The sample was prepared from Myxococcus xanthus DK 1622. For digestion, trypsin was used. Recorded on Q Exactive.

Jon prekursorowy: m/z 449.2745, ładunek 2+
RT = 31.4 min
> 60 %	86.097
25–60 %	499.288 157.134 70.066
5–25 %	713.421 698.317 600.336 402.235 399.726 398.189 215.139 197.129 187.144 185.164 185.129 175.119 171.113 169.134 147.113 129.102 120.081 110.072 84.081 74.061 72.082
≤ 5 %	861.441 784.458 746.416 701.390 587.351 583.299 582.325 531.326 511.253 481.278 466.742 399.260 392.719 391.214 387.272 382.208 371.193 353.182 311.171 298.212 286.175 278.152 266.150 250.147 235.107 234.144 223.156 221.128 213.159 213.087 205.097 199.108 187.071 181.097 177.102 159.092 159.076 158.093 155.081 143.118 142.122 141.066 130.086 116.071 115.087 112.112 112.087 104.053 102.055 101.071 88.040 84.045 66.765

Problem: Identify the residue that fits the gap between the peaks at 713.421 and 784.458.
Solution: Observed difference: 71.037. Matching residue: alanine (A). Residue mass: 71.037.

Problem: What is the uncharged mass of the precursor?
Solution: By the relation M = (m/z − 1.00728) × 2, M is 896.534 Da.

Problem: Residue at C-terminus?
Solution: K, that is, lysine.

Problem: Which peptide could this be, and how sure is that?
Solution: {"LAITPPASK": 0.99}

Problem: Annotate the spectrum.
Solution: {"147.11": "y1+ +K", "234.14": "y2+ +S", "402.24": "y4+ +PA", "499.29": "y5+ +P", "250.15": "y5++", "600.34": "y6+ +T", "713.42": "y7+ +I", "784.46": "y8+ +A", "185.13": "b2+ +LA", "298.21": "b3+ +I", "399.26": "b4+ +T", "129.10": "y1-H2O+", "130.09": "y1-NH3+", "481.28": "y5-H2O+", "582.33": "y6-H2O+", "157.13": "a2+", "141.07": "internal-AS-H2O", "159.08": "internal-AS", "171.11": "internal-TP-CO", "181.10": "internal-TP-H2O", "187.14": "internal-IT-CO", "197.13": "internal-IT-H2O", "199.11": "internal-TP", "215.14": "internal-IT", "266.15": "internal-PPA", "286.18": "internal-AIT", "353.18": "internal-PPAS", "70.07": "immonium P", "74.06": "immonium T", "84.08": "immonium K-NH3", "86.10": "immonium L/I"}